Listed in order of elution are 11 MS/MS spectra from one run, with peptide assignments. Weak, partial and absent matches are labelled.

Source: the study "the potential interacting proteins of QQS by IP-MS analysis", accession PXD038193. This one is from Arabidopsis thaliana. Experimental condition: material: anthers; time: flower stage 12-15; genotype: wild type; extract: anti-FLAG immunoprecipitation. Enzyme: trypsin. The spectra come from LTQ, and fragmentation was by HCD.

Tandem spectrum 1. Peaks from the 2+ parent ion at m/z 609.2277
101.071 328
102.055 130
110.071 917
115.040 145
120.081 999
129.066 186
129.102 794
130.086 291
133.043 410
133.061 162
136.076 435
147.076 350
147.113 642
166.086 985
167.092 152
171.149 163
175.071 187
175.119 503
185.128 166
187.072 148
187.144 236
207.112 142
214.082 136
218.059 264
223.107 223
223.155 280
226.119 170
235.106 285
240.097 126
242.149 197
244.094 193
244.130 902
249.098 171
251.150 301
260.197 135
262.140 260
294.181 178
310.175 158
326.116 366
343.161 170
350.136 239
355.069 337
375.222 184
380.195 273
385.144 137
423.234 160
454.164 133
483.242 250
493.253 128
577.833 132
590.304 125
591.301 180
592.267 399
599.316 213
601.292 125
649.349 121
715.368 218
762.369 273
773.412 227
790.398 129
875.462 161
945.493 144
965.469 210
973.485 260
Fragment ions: nothing assigned
Proposed peptide: unidentified
Neutral mass: 1216.441 Da

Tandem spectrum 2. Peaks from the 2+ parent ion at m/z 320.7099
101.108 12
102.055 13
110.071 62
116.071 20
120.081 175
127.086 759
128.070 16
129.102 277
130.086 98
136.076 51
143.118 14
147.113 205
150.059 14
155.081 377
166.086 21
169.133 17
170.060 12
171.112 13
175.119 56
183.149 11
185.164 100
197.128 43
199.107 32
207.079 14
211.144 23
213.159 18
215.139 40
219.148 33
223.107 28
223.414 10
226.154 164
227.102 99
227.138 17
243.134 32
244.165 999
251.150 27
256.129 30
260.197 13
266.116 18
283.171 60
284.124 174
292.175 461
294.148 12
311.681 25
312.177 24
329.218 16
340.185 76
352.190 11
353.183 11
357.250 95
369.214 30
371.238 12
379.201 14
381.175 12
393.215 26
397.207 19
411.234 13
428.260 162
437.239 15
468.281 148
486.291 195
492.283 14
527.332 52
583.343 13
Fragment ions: nothing assigned
Proposed peptide: no peptide assigned
Neutral mass: 639.405 Da

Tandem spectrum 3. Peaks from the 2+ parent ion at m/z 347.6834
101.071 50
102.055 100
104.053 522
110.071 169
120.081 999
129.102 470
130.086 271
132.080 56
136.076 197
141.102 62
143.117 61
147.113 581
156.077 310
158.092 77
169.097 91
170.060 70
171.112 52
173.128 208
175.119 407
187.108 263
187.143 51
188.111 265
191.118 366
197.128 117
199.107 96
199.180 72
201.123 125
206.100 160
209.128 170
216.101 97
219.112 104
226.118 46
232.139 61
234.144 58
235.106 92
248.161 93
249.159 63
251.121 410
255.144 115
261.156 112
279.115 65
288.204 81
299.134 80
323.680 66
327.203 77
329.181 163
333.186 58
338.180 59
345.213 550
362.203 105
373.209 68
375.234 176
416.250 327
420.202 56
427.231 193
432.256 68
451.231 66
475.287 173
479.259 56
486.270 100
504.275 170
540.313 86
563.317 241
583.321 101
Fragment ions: nothing assigned
Proposed peptide: no confident match
Neutral mass: 693.352 Da

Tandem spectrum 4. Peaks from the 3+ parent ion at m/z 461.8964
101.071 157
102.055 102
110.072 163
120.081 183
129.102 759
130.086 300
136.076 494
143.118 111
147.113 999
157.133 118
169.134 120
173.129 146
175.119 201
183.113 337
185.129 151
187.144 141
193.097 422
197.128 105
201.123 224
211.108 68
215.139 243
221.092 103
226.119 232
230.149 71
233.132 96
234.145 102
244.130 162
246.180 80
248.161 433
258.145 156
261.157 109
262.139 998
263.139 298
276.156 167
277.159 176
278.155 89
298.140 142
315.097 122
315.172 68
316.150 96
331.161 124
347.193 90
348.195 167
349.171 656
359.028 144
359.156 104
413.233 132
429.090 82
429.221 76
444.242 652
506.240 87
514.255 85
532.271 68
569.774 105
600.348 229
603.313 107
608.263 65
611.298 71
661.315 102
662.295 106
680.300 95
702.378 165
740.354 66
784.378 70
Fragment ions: 147.113 y1; 129.102 y1-H2O; 130.086 y1-NH3; 201.123 a2; 276.156 y2; 110.072 imm(H); 101.071 imm(Q); 258.145 y2-H2O; 662.295 b6-H2O; 569.774 y10-NH3(2+); 102.055 a1; 680.300 b6; 514.255 y9(2+); 211.108 b2-H2O
Proposed peptide: EVQGHEVDLTEK (confidence 80%); or something unlisted (confidence 20%)
Neutral mass: 1382.667 Da

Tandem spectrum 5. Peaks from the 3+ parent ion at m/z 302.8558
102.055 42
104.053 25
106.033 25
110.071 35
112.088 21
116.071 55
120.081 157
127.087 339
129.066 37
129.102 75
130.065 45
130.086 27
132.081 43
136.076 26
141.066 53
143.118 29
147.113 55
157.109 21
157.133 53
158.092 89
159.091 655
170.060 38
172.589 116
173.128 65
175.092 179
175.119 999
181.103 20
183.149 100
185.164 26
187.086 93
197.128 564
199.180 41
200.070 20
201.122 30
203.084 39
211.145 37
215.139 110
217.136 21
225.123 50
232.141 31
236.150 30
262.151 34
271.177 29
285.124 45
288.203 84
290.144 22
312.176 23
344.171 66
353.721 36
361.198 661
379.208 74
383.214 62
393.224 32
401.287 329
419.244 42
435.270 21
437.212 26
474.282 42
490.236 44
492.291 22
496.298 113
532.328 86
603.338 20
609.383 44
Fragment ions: 175.119 y1; 496.298 y4; 158.092 y1-NH3; 173.128 a2; 383.214 y3; 609.383 y5; 353.721 y6(2+); 110.071 imm(H); 236.150 y6(3+); 201.122 b2; 312.176 y2; 112.088 imm(R-NH3); 435.270 int(IIAH); 157.109 y1-H2O
Proposed peptide: LSPIIAHR (confidence 85%); or something unlisted (confidence 15%)
Monoisotopic mass: 905.5447 Da
Matched intensity: 25%
Backbone bonds with an ion: 6 of 7
Neutral mass: 905.546 Da

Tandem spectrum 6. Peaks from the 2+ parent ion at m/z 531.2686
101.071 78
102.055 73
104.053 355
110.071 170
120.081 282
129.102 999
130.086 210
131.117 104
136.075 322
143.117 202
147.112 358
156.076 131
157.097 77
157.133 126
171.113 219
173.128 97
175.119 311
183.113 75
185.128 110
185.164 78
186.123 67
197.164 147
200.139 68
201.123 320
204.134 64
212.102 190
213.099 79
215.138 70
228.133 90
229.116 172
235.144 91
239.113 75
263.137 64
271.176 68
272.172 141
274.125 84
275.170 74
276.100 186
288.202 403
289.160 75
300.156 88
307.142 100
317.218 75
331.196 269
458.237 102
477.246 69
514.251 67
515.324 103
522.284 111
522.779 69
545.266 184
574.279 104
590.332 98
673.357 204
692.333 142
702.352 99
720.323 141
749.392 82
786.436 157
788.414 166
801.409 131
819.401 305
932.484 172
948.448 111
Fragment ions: 129.102 y1-H2O; 147.112 y1; 104.053 imm(M); 331.196 y3; 130.086 y1-NH3; 673.357 y6; 276.100 b3; 786.436 y7; 574.279 y5; 101.071 imm(Q)
Proposed peptide: SGMLVQDPSK (confidence 85%); or something unlisted (confidence 15%)
Monoisotopic mass: 1060.5223 Da
Matched intensity: 29%
Backbone bonds with an ion: 5 of 9
Neutral mass: 1060.523 Da
Further peaks fit a co-eluting peptide: KINDLC(+57.02)GIK (2+), giving 317.218 y3; 477.246 y4; 590.332 y5; 819.401 y7; 932.484 y8

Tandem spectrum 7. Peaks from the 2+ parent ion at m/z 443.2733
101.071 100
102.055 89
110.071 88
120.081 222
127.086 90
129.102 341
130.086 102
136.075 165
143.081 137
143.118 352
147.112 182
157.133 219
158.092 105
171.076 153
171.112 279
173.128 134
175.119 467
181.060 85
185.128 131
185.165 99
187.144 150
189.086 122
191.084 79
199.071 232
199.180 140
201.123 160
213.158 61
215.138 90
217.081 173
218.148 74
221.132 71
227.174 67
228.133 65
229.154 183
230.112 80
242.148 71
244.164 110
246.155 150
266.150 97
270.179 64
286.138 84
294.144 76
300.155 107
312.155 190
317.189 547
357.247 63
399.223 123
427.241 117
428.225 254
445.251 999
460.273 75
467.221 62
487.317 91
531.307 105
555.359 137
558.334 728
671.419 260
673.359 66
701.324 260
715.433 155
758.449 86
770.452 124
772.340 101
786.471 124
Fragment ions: nothing assigned
Proposed peptide: unknown
Neutral mass: 884.532 Da

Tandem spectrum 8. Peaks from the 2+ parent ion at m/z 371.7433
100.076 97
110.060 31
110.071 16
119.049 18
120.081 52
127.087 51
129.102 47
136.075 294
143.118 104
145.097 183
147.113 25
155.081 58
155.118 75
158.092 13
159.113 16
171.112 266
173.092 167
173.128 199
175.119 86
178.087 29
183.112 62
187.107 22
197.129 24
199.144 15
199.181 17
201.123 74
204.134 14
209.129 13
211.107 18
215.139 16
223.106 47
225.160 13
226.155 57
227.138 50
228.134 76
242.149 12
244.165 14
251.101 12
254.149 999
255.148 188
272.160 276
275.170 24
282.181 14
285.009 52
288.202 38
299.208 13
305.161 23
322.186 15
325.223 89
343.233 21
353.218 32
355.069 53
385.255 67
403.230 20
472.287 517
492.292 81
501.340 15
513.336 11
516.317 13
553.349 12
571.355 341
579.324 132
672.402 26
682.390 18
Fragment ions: 129.102 y1-H2O; 147.113 y1; 275.170 y2; 501.340 y4; 299.208 y5-NH3(2+); 242.149 b3
Proposed peptide: AGLILQK (confidence 20%); or IQLLAGK (confidence 15%); or something unlisted (confidence 65%)
Another sequence also explains some of the peaks.
Neutral mass: 741.472 Da

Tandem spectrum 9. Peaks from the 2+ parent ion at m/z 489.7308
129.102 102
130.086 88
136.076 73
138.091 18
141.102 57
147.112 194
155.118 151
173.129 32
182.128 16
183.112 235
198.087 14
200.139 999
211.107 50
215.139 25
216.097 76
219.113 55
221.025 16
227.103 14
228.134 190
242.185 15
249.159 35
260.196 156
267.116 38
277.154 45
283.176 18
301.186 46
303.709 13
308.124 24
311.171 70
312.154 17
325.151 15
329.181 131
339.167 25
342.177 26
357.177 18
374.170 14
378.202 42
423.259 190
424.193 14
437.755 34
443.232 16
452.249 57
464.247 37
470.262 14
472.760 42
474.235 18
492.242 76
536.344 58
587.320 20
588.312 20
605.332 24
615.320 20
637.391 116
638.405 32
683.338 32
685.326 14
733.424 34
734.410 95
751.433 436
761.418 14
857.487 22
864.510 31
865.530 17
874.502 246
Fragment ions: nothing assigned
Proposed peptide: no reliable match
Neutral mass: 977.447 Da

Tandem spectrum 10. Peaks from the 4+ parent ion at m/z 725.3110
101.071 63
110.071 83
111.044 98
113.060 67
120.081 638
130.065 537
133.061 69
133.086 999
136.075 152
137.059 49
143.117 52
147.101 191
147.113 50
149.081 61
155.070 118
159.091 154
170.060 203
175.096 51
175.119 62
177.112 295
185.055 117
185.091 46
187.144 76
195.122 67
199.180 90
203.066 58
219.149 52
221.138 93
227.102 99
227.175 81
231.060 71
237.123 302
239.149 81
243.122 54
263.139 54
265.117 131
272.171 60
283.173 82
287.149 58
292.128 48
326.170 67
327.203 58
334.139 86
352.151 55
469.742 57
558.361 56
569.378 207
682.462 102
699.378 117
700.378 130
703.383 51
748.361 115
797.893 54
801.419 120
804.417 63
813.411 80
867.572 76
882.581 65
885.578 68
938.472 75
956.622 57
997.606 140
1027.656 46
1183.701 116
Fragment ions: nothing assigned
Proposed peptide: no confident match
Neutral mass: 2897.215 Da

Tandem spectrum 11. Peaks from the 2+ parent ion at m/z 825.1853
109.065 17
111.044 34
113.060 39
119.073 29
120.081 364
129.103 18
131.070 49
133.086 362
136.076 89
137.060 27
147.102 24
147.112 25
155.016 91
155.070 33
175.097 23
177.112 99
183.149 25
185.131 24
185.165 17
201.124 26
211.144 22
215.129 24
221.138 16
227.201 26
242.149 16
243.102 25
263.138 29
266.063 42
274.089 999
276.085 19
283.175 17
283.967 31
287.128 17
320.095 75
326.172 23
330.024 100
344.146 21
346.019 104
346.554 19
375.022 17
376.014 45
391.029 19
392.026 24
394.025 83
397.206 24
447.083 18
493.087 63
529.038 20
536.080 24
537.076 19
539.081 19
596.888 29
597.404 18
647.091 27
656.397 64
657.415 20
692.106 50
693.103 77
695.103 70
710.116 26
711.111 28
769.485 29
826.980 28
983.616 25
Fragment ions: nothing assigned
Proposed peptide: not identified
Neutral mass: 1648.356 Da